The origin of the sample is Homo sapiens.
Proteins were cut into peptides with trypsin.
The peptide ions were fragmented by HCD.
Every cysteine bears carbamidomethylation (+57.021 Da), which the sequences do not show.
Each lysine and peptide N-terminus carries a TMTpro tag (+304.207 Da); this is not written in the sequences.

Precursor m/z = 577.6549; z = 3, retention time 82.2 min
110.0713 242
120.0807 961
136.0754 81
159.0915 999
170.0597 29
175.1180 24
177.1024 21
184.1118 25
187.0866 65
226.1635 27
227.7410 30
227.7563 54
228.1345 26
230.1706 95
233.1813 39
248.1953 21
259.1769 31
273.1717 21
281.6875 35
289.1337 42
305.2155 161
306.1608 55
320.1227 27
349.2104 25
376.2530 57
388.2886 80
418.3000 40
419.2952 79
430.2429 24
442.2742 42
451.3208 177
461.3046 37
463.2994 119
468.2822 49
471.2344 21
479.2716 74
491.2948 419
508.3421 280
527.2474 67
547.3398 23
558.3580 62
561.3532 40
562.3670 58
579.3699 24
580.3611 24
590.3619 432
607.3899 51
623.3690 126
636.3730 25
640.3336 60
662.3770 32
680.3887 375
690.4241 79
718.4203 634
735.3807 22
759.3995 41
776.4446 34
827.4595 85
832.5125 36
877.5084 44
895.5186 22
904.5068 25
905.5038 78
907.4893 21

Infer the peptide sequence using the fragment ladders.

The neutral mass calculated from the precursor m/z 577.6549 and charge 3+ is 1729.943 Da.

y series, read from the C-terminus, starting from water plus a proton (19.018):
y1 451.3208: +432.3030 = K(+304.21)
y2 508.3421: +57.0213 = G
y3 623.3690: +115.0269 = D
y4 680.3887: +57.0197 = G
y5 827.4595: +147.0708 = F
Subtracting the last y ion from MH+: 903.49 = residues left unassigned

b ladder (N-terminus first), start = proton (1.007):
b1 491.2948: +490.2875 = W with the terminal +304.21
b2 590.3619: +99.0671 = V
b3 718.4203: +128.0584 = Q
b4 904.5068: +186.0865 = W

Sequence matched: WVQWFGDGK (theoretical mass 1729.944 Da).

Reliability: firm, 99%
Marked peaks: 451.3208 = y1, 226.1635 = y1 2+, 508.3421 = y2, 623.3690 = y3, 680.3887 = y4, 827.4595 = y5, 491.2948 = b1, 590.3619 = b2, 718.4203 = b3, 904.5068 = b4, 662.3770 = y4-H2O, 463.2994 = a1, 562.3670 = a2, 690.4241 = a3, 228.1345 = int VQ, 320.1227 = int FGD, 120.0807 = imm(F), 159.0915 = imm(W), 305.2155 = whole tag